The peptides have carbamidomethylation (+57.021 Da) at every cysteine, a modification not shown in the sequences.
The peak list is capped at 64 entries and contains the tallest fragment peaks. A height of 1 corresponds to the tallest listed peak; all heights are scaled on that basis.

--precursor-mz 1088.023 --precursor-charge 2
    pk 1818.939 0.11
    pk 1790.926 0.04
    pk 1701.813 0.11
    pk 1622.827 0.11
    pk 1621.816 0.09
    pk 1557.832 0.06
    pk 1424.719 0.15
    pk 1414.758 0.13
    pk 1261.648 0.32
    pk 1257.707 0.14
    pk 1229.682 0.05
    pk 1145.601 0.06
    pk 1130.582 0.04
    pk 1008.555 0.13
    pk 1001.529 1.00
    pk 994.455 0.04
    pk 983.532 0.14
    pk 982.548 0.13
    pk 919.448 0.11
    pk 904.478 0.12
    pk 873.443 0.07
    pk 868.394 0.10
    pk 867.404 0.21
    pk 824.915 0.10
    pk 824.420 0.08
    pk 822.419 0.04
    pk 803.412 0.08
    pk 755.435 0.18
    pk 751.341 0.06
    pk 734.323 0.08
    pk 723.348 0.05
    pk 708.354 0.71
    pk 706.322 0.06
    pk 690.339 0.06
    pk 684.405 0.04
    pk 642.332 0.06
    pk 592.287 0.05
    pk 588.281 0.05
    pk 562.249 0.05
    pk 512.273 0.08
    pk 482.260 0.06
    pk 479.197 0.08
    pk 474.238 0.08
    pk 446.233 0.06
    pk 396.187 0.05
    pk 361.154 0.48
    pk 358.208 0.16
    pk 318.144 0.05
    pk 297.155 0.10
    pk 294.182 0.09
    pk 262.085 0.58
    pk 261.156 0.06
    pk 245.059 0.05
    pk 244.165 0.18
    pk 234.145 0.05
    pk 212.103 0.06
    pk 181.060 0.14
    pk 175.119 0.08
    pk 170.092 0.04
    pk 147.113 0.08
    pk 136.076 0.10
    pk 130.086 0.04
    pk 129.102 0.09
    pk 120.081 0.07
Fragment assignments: 147.113 y1 | 234.145 y2 | 482.260 y4 | 708.354 y6 | 904.478 y8 | 1001.529 y9 | 1261.648 y11 | 1424.719 y12 | 1701.813 y15 | 262.085 b2 | 361.154 b3 | 474.238 b4 | 588.281 b6 | 751.341 b7 | 129.102 y1-H2O | 130.086 y1-NH3 | 690.339 y6-H2O | 245.059 b2-NH3 | 297.155 b3-CH4SO | 734.323 b7-NH3 | 723.348 a7 | 294.182 int. PPV | 562.249 int. PETFS | 120.081 imm(F) | 136.076 imm(Y)
Peptide: NM[+15.9949]VIGGYYPYPPVPETFSK
Reliability: 99%
PTMs: oxidation on M2
Intensity explained: 57%
Cleavages seen: 12 of 18
Observed mass: 2174.031 Da
Order taken from the database: N1-M2, P9-Y10, P12-V13, P14-E15, T16-F17

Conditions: The sample material stems from Homo sapiens. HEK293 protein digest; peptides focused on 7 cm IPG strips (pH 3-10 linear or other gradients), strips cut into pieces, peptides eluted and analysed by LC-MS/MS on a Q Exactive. Conditions of this sample: run type: fraction series; strain: HEK293; material: cells; dose: 250 µg peptide; fraction: 04. Digestion protease: trypsin. Peptides were fragmented with HCD.